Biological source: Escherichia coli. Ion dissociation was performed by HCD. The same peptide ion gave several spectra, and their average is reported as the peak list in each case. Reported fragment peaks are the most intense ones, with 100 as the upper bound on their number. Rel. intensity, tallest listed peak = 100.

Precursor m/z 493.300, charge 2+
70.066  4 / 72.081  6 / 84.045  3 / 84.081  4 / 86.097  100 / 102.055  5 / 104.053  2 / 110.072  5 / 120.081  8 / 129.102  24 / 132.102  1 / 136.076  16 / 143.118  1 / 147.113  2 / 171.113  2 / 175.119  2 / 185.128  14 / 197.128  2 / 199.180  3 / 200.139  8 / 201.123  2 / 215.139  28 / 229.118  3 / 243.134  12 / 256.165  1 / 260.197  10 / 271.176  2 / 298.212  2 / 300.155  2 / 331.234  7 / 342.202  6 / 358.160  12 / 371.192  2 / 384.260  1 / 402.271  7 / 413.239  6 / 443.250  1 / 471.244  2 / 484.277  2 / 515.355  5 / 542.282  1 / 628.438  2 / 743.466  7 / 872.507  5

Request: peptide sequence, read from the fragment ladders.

Converting the precursor at m/z 493.300 (2+) to neutral mass gives 984.585 Da.

y-ion series, C-terminus onward, starting at 19.018 (water plus a proton):
y1 132.102: +113.084 = L/I
y2 260.197: +128.095 = K
y3 331.234: +71.037 = A
y4 402.271: +71.037 = A
y5 515.355: +113.084 = L/I
y6 628.438: +113.083 = L/I
y7 743.466: +115.028 = D
y8 872.507: +129.041 = E
MH+ - last y ion: 113.09 = L/I

The b-ion series, read from the N-terminus, with a start of 1.007 (one proton):
b2 243.134: +242.127 = a gap that could be E + L/I, or K + N
b3 358.160: +115.026 = D
b4 471.244: +113.084 = L/I

The matching peptide is LEDLLAAKL; 984.586 Da is its calculated mass. Caveat: nothing in these steps tells L from I.

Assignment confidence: 0.99
Matched peaks: 84.045 (immonium E-H2O) | 84.081 (immonium K-NH3) | 86.097 (immonium L/I) | 102.055 (immonium E) | 132.102 (y1) | 185.128 (int(LA)) | 200.139 (int(AK)) | 201.123 (int(DL-CO)) | 215.139 (a2) | 229.118 (int(DL)) | 243.134 (b2) | 256.165 (int(LAA)) | 260.197 (y2) | 271.176 (int(AAK)) | 298.212 (int(LLA)) | 331.234 (y3) | 342.202 (int(DLL)) | 358.160 (b3) | 384.260 (y4-H2O) | 402.271 (y4) | 413.239 (int(DLLA)) | 443.250 (a4) | 471.244 (b4) | 515.355 (y5) | 628.438 (y6) | 743.466 (y7) | 872.507 (y8)